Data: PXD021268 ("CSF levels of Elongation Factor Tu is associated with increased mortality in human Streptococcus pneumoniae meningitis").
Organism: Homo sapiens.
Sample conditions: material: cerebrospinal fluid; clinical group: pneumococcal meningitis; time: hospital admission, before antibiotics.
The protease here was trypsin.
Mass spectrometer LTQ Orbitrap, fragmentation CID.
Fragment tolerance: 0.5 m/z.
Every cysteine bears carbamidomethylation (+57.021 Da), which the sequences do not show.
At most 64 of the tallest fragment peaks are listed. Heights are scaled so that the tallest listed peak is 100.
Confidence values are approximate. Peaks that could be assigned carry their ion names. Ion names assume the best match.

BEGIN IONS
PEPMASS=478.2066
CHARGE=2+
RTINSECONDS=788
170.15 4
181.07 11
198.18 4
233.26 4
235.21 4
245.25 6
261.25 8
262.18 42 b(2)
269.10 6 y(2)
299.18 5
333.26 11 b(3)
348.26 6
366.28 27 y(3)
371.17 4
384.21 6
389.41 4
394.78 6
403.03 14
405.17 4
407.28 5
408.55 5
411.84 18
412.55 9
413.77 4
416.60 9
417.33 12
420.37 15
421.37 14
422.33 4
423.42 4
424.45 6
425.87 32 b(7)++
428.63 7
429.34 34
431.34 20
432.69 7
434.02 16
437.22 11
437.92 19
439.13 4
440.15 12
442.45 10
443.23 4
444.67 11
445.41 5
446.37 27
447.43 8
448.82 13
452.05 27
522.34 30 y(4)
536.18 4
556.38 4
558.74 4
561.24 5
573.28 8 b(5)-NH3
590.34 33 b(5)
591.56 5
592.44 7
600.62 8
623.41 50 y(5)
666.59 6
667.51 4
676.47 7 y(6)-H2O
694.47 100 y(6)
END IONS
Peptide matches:
1. NM[Oxidation]ATRPYS | 99%
PTMs: oxidation on M2 | Monoisotopic mass: 954.4229 Da | Precursor error: -25.4 ppm | Matched intensity: 42% | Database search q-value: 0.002 | Protein match: Ceruloplasmin (CP, P00450) | Neutral mass: 954.399 Da